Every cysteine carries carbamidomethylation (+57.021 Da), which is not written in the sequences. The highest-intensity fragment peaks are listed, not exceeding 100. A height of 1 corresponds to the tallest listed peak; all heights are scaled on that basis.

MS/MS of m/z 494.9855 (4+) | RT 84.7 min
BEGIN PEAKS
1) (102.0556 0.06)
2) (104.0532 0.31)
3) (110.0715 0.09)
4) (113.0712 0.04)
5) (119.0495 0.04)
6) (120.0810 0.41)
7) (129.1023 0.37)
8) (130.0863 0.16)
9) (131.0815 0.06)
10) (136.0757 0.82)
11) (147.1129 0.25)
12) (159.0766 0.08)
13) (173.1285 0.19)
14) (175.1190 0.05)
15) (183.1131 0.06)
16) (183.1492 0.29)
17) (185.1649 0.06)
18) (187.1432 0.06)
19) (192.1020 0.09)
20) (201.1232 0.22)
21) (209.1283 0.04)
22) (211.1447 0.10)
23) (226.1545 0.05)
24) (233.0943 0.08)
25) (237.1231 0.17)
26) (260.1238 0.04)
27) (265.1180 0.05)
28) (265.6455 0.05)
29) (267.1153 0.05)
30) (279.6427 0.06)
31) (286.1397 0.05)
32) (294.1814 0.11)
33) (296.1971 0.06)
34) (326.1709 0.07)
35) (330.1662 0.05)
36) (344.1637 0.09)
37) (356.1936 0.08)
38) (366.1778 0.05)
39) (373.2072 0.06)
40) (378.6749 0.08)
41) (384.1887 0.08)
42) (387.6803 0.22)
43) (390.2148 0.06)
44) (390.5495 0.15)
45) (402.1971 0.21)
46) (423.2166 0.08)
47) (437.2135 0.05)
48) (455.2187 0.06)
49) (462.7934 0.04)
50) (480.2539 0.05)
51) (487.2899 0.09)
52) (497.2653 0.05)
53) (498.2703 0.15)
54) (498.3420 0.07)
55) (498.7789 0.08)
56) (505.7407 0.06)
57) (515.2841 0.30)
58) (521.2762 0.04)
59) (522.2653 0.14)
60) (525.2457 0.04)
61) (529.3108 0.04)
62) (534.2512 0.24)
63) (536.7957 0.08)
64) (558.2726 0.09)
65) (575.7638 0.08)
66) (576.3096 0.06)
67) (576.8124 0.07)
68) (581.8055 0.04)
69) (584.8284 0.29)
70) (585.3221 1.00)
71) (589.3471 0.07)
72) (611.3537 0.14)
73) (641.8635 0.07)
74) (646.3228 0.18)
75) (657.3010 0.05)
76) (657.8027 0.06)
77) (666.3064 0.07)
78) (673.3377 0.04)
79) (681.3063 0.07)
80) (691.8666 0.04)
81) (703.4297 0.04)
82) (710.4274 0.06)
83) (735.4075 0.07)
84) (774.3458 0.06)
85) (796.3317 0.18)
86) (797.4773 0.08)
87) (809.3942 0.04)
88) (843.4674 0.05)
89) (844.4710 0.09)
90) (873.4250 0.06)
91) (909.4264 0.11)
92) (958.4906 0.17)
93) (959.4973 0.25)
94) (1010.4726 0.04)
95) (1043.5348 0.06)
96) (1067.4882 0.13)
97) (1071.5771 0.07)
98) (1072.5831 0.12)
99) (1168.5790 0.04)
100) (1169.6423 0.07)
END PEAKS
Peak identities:
- y_1+, 147.11
- y_3+, 521.28
- y_4+, 681.31
- y_5+, 796.33
- y_6+, 909.43
- y_6++, 455.22
- y_7+, 1010.47
- y_7++, 505.74
- y_8+, 1067.49
- y_8++, 534.25
- y_10++, 666.31
- b_4+, 402.20
- b_5+, 515.28
- b_6+, 646.32
- b_7+, 809.39
- y_1-H2O+, 129.10
- y_1-NH3+, 130.09
- y_8-H2O++, 525.25
- y_9-H2O++, 575.76
- y_10-H2O++, 657.30
- y_10-NH3++, 657.80
- b_4-H2O+, 384.19
- b_5-H2O+, 497.27
- a_5+, 487.29
- TGT internal, 260.12
- TDI internal, 330.17
- TGTL internal, 373.21
- immonium M, 104.05
- immonium Y, 136.08
Top hit: KGTDIMYTGTLDCW(diox)RK - 90%
Formula: C84H133N23O28S2; Calculated mass: 1975.9132 Da; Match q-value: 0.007; Protein: ADP/ATP translocase 2 (Slc25a5, P51881); Position in protein: 245-260; Observed mass: 1975.913 Da; Order not fixed by the main ion series: K1-D4, W14-R15

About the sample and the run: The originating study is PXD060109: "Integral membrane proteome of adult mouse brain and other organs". Species: Mus musculus. The sample: genotype: wild type; material: kidney; extract: integral membrane fraction (carbonate-extracted); time: adult. Digestion protease: trypsin.